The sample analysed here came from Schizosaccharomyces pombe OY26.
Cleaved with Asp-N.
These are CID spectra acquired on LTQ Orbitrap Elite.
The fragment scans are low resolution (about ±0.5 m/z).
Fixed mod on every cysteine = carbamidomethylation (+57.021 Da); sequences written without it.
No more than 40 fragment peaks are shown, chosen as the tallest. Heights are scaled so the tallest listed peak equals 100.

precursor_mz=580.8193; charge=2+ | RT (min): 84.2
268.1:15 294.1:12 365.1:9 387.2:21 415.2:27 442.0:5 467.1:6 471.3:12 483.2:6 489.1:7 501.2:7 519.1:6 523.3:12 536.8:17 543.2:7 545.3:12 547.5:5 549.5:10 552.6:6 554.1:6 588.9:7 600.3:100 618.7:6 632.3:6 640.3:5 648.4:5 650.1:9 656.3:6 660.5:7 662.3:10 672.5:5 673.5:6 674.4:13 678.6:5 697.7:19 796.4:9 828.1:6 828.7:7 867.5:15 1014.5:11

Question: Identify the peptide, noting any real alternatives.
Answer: (ac)-SKAATVPVAFQ [secure, 99%]

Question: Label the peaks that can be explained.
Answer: y2 294.1, y3 365.1, b5 501.2, b6 600.3, b8 796.4, b9 867.5, b10 1014.5, y5-H2O 543.2, b5-H2O 483.2

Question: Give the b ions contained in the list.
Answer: b5, b6, b8, b9 and b10.

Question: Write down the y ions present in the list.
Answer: y2 and y3.